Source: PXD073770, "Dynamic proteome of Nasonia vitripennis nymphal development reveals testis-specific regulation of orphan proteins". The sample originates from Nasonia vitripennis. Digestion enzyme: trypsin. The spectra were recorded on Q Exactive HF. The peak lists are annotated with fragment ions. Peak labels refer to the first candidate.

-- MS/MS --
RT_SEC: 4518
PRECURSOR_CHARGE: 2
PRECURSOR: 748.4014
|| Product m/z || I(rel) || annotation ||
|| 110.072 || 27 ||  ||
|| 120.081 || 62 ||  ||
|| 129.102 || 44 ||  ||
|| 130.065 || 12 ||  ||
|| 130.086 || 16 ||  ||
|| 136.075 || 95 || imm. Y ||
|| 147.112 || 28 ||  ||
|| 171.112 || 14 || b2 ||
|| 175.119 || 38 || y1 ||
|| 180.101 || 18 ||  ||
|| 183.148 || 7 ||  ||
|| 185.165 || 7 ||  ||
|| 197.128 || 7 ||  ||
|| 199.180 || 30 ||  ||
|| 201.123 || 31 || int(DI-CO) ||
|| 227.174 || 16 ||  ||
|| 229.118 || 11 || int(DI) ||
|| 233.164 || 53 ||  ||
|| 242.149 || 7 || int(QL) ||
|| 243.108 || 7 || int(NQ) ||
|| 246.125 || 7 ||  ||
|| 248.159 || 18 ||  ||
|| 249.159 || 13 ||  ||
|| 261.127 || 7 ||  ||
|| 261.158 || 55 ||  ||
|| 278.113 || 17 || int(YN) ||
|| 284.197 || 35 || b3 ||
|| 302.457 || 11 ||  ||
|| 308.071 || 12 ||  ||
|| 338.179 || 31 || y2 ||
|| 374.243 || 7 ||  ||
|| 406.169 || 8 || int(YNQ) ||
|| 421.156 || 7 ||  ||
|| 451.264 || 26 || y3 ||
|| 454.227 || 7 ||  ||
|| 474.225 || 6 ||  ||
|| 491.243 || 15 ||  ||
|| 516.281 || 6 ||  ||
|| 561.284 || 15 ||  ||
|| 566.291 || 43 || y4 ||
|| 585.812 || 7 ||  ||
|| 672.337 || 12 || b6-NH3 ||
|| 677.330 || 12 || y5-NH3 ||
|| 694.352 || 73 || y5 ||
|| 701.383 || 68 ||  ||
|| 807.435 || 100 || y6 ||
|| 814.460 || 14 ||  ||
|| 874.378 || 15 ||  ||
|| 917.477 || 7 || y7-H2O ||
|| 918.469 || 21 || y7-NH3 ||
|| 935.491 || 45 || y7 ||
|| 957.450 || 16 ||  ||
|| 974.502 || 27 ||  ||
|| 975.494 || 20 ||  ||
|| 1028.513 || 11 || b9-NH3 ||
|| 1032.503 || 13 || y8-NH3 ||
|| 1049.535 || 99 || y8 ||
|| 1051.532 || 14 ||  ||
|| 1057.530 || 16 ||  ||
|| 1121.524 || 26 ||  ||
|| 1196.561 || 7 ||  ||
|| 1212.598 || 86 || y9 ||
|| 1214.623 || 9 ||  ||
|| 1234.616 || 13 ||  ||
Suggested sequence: LGIYNQLQDIYR 0.99
Formula: C68H106N18O20
Error: +3.5 ppm
Bonds covered: 10 of 11
From protein: Mitochondrial 2-oxoglutarate/malate carrier protein (100121678, A0A7M7G6N0)
Species: Nasonia vitripennis
Order not shown by the fragments: L1-G2